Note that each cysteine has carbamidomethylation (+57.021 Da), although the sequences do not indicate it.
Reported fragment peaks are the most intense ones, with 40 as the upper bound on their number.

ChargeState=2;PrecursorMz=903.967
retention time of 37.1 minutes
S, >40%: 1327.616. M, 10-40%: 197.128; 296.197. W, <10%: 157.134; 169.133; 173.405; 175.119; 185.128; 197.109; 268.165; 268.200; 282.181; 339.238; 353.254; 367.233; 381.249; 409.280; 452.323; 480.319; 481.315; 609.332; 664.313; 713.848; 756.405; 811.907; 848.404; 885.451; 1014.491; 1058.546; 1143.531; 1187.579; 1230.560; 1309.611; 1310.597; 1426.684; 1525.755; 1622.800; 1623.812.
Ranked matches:
* LAPVVPSEEEFSYALR (confident, 99%)
Modified residues: none
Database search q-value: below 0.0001
Organism: Ferrimicrobium acidiphilum
Precursor neutral mass: 1805.919 Da
Specificity: one end was not made by the enzyme
Matched peaks:
157.134 → a_2
169.133 → int. PV-CO
175.119 → y_1
185.128 → b_2
197.128 → int. PV
268.165 → int. APV
282.181 → b_3
296.197 → int. PVV
353.254 → a_4
367.233 → int. APVV
381.249 → b_4
452.323 → a_5
480.319 → b_5
609.332 → y_5
664.313 → y_11 2+
713.848 → y_12 2+
756.405 → y_6
811.907 → y_14 2+
885.451 → y_7
1014.491 → y_8
1143.531 → y_9
1230.560 → y_10
1309.611 → y_11-H2O
1310.597 → y_11-NH3
1327.616 → y_11
1426.684 → y_12
1525.755 → y_13
1622.800 → y_14

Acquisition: The sample was prepared from Ferrimicrobium acidiphilum DSM 19497. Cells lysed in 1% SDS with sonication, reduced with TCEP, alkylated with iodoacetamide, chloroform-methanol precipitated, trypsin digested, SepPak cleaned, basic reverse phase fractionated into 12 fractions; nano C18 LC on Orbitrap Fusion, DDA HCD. The sample: strain: DSM 19497; material: cells. Digestion was done with trypsin. Acquired on Orbitrap Fusion with HCD.